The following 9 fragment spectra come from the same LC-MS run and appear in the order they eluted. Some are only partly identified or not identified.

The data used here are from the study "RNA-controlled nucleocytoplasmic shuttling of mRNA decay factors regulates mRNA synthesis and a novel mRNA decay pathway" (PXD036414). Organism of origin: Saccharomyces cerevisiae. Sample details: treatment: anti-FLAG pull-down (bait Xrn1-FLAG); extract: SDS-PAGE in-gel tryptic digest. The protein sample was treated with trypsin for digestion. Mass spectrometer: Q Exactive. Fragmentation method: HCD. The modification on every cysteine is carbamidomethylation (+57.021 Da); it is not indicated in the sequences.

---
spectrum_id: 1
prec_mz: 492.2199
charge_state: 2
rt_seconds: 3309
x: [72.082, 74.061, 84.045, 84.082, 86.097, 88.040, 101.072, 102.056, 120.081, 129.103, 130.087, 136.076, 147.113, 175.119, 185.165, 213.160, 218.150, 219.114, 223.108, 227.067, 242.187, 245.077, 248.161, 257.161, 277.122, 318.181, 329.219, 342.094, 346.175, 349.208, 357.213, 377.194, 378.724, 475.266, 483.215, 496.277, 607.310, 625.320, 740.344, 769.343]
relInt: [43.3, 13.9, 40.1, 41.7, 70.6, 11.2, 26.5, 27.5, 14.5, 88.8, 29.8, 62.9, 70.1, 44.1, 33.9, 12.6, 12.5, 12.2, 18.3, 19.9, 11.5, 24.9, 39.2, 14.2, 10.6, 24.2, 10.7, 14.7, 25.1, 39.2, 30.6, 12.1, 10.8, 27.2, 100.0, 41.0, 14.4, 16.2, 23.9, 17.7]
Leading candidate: QDDEFTTK
Certainty: 0.99
PTMs: none | Molecular formula: C41H62N10O18 | Matched intensity: 56% | Bonds covered: 6 of 7 | Order not shown by the fragments: Q1-D2
Interpreted peaks: 147.113 y1 +K; 248.161 y2 +T; 349.208 y3 +T; 496.277 y4 +F; 625.320 y5 +E; 740.344 y6 +D; 129.103 y1-H2O; 130.087 y1-NH3; 607.310 y5-H2O; 227.067 b2-NH3; 342.094 b3-NH3; 101.072 a1; 483.215 precursor-H2O(2+); 74.061 Imm-T; 84.045 Imm-E-H2O; 84.082 Imm-K-NH3; 88.040 Imm-D; 102.056 Imm-E; 120.081 Imm-F

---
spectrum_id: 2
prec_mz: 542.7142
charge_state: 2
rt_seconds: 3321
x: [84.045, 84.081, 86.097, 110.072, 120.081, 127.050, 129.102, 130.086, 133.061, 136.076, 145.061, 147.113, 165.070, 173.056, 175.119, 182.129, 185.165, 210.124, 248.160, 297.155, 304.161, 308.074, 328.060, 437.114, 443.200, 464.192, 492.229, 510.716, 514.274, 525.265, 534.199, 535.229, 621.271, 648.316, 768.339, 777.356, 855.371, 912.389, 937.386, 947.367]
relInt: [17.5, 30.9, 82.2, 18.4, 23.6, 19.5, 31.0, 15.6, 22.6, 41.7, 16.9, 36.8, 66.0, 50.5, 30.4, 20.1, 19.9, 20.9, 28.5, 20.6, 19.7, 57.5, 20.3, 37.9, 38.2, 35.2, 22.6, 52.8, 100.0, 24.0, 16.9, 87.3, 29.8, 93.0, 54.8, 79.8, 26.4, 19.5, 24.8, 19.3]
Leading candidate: M(ox)CELACER
Certainty: 0.99
PTMs: oxidation on M1 | Molecular formula: C40H69N13O16S3 | Matched intensity: 43% | Bonds covered: 7 of 7 | Order not shown by the fragments: none
Interpreted peaks: 175.119 y1 +R; 304.161 y2 +E; 464.192 y3 +C; 535.229 y4 +A; 648.316 y5 +L; 777.356 y6 +E; 937.386 y7 +C; 308.074 b2 +M(ox)C; 437.114 b3 +E; 510.716 precursor-CH4SO(2+); 534.199 precursor-NH3(2+); 84.045 Imm-E-H2O; 86.097 Imm-L/I

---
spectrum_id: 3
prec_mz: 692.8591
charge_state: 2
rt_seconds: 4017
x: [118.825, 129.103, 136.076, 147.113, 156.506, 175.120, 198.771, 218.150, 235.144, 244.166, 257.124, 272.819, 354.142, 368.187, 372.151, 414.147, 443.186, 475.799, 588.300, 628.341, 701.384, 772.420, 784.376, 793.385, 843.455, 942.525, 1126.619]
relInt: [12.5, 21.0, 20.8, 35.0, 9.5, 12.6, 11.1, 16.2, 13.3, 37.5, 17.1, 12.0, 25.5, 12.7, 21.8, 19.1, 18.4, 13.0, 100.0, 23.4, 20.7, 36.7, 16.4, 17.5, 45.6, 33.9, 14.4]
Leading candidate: ADAGGAVAAIPENTK
Certainty: 0.99
PTMs: none | Molecular formula: C58H97N17O22 | Matched intensity: 59% | Bonds covered: 7 of 14 | Order not shown by the fragments: A1-G5, P11-T14
Interpreted peaks: 147.113 y1 +K; 588.300 y5; 701.384 y6 +I; 772.420 y7 +A; 843.455 y8 +A; 942.525 y9 +V; 372.151 b5; 443.186 b6 +A; 129.103 y1-H2O; 354.142 b5-H2O; 257.124 int. AGGA

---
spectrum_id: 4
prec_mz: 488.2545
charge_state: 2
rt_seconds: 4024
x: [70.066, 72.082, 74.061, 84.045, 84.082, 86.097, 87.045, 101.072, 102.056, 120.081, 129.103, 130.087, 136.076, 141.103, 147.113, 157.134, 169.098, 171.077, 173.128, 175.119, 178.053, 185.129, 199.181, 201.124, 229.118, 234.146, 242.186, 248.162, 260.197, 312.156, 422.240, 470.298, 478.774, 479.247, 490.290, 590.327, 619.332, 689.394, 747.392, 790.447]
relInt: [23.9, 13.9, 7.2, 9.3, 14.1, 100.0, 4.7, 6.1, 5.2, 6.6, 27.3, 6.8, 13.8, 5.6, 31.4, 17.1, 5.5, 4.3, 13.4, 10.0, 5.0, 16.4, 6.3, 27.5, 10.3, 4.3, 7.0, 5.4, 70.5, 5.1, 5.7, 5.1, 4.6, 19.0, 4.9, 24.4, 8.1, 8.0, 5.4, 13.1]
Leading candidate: QDIEELTK
Certainty: 0.98
PTMs: none | Molecular formula: C41H70N10O17 | Matched intensity: 42% | Bonds covered: 4 of 7 | Order not shown by the fragments: Q1-I3, E5-L6
Interpreted peaks: 147.113 y1 +K; 248.162 y2 +T; 490.290 y4 +EL; 619.332 y5 +E; 129.103 y1-H2O; 130.087 y1-NH3; 101.072 a1; 479.247 precursor-H2O(2+); 74.061 Imm-T; 84.045 Imm-E-H2O; 84.082 Imm-K-NH3; 86.097 Imm-L/I; 102.056 Imm-E

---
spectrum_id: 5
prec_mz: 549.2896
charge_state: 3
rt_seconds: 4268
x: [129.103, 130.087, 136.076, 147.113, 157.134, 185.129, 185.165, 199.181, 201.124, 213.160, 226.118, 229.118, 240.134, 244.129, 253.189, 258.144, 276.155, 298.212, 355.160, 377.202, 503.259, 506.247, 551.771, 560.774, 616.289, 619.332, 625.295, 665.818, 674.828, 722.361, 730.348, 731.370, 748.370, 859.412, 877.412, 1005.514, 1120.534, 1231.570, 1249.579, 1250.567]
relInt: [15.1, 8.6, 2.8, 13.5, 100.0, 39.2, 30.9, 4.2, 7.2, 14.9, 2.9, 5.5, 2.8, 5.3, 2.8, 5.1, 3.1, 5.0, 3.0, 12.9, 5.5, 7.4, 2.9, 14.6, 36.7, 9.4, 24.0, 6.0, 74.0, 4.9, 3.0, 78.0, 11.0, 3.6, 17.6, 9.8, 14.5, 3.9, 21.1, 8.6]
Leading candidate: AIDIIEKDETWNAK
Certainty: 0.70
Competing matches: AIIDIEKDETWNAK - 0.15
Interpreted peaks for the first candidate: 147.113 y1 +K; 619.332 y5; 748.370 y6 +E; 1120.534 y9 +EKD; 560.774 y9(2+); 731.370 y12(2+) +DII; 185.129 b2 +AI; 129.103 y1-H2O; 130.087 y1-NH3; 201.124 y2-NH3; 730.348 y6-H2O; 551.771 y9-H2O(2+); 722.361 y12-H2O(2+); 157.134 a2; 229.118 int. ID; 240.134 int. EK-H2O; 244.129 int. KD; 258.144 int. EK

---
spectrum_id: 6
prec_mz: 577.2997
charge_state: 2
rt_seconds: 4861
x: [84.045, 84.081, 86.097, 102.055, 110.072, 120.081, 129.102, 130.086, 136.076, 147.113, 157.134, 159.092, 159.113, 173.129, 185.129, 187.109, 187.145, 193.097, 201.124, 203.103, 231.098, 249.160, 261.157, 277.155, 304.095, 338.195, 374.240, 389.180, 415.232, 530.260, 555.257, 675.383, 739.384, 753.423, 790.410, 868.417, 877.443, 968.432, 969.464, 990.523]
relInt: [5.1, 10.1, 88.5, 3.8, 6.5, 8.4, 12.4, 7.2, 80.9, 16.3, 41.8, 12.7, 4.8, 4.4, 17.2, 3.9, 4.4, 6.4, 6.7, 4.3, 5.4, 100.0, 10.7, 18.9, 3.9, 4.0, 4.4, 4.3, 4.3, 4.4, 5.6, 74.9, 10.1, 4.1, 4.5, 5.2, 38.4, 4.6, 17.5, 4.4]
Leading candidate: YISDPGFLNK
Certainty: 0.99
PTMs: none | Molecular formula: C54H80N12O16 | Matched intensity: 74% | Bonds covered: 7 of 9 | Order not shown by the fragments: P5-F7
Interpreted peaks: 147.113 y1 +K; 261.157 y2 +N; 374.240 y3 +L; 675.383 y6 +PGF; 338.195 y6(2+); 790.410 y7 +D; 877.443 y8 +S; 990.523 y9 +I; 277.155 b2 +YI; 129.102 y1-H2O; 130.086 y1-NH3; 249.160 a2; 173.129 int. IS-CO; 201.124 int. IS; 415.232 int. PGFL; 84.081 Imm-K-NH3; 86.097 Imm-L/I; 120.081 Imm-F; 136.076 Imm-Y

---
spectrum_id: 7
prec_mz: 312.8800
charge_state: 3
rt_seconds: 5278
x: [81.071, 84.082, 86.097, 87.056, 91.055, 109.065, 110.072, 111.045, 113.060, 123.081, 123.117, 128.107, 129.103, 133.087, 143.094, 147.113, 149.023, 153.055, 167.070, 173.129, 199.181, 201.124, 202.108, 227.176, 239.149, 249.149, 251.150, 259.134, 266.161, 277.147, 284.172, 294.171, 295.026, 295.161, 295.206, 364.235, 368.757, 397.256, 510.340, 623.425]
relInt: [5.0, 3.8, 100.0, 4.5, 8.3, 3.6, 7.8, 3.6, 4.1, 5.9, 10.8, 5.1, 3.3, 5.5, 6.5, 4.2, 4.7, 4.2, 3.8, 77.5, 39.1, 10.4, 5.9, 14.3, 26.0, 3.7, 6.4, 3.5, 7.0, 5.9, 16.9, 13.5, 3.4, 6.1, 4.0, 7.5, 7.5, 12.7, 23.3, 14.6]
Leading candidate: SILLILHK
Certainty: 0.99
PTMs: none | Molecular formula: C45H81N11O10 | Matched intensity: 71% | Bonds covered: 6 of 7 | Order not shown by the fragments: S1-I2
Interpreted peaks: 147.113 y1 +K; 284.172 y2 +H; 397.256 y3 +L; 510.340 y4 +I; 623.425 y5 +L; 368.757 y6(2+) +L; 201.124 b2 +SI; 129.103 y1-H2O; 266.161 y2-H2O; 173.129 a2; 199.181 int. IL-CO; 227.176 int. IL; 251.150 int. LH; 364.235 int. ILH; 84.082 Imm-K-NH3; 86.097 Imm-L/I; 110.072 Imm-H

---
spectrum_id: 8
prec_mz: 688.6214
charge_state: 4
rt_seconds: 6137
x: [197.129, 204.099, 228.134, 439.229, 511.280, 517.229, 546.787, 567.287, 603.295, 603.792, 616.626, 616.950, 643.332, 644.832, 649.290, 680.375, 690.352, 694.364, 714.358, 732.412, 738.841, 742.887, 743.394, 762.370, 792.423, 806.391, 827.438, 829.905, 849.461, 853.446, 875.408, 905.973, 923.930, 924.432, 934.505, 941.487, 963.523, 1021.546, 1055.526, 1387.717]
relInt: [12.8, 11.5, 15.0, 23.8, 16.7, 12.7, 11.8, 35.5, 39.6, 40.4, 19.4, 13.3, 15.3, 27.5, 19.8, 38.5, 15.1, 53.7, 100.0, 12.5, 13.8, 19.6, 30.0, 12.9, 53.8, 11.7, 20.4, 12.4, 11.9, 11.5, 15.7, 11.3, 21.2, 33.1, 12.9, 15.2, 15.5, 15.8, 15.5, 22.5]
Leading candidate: LPLHDKETPEGAVPVINNLFQTYR
Certainty: 0.90
PTMs: none | Molecular formula: C125H195N33O37 | Matched intensity: 52% | Bonds covered: 11 of 23 | Order not shown by the fragments: L1-T8, P9-A12, T22-R24
Interpreted peaks: 439.229 y3 +TYR; 567.287 y4 +Q; 714.358 y5 +F; 827.438 y6 +L; 941.487 y7 +N; 1055.526 y8 +N; 732.412 y12(2+); 934.505 b8; 644.832 b12(2+); 1387.717 b13 +V; 694.364 b13(2+); 742.887 b14(2+) +P; 792.423 b15(2+) +V; 197.129 int. VP; 228.134 int. IN; 743.394 b14(2+)+i

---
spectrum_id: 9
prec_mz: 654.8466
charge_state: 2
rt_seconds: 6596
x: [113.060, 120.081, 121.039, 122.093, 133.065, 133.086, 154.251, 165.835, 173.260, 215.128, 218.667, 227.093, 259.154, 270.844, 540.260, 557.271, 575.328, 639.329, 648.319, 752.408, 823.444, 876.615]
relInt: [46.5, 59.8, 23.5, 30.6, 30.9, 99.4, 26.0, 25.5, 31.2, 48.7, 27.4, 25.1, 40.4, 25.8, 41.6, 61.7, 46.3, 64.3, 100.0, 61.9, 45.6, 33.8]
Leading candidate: (pyro)-QFLNALVM(ox)AFR
Certainty: 0.90
PTMs: cyclisation to pyroglutamate on the N-terminus and oxidation on M8 | Molecular formula: C61H93N15O15S | Matched intensity: 38% | Bonds covered: 4 of 10 | Order not shown by the fragments: Q1-N4, M8-R11
Interpreted peaks: 540.260 y4; 639.329 y5 +V; 752.408 y6 +L; 823.444 y7 +A; 557.271 b5; 575.328 y5-CH4SO; 120.081 Imm-F